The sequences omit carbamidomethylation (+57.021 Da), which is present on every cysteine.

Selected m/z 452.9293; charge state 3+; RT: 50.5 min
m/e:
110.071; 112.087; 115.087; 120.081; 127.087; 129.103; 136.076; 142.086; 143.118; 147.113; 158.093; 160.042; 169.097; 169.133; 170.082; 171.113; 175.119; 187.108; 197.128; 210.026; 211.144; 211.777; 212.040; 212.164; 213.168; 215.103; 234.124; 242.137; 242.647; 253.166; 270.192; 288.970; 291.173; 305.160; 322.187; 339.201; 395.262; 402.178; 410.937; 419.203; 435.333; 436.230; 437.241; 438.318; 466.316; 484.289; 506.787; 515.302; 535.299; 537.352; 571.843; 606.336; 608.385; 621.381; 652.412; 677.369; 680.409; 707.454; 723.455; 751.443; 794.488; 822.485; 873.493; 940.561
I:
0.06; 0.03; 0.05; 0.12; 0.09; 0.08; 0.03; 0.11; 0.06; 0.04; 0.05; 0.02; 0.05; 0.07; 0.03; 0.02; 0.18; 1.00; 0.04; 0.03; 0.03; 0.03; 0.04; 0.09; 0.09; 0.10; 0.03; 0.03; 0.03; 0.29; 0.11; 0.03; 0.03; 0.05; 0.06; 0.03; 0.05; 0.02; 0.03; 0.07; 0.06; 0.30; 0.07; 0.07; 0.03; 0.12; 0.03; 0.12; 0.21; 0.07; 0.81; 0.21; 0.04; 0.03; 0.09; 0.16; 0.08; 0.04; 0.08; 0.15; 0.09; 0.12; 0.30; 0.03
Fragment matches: 175.119 = y_1 +R, 322.187 = y_2 +F, 436.230 = y_3 +N, 535.299 = y_4 +V, 606.336 = y_5 +A, 677.369 = y_6 +A, 873.493 = y_8 +PV, 515.302 = y_9++ +R, 571.843 = y_10++ +L, 621.381 = y_11++ +V, 215.103 = b_2 +DV, 484.289 = b_4 +LR, 242.647 = b_4++, 291.173 = b_5++ +P, 680.409 = b_6 +V, 751.443 = b_7 +A, 822.485 = b_8 +A, 158.093 = y_1-NH3, 305.160 = y_2-NH3, 419.203 = y_3-NH3, 506.787 = y_9-NH3++, 187.108 = a_2, 652.412 = a_6, 723.455 = a_7, 794.488 = a_8, 143.118 = int(VA-CO), 169.133 = int(PV-CO), 171.113 = int(VA), 197.128 = int(PV), 270.192 = int(LR), 339.201 = int(PVAA), 466.316 = int(VLRP), 112.087 = immonium R-NH3, 120.081 = immonium F
Sequence: DVLRPVAAVNFR
Estimated probability: 99%
Next best: none
Modifications: none | Molecular formula: C61H101N19O16 | Monoisotopic mass: 1355.7674 Da | Backbone bonds with an ion: 11 of 11 | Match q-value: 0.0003 | Neutral mass: 1355.766 Da | Order taken from the database: none

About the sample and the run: The protein sample was treated with trypsin for digestion.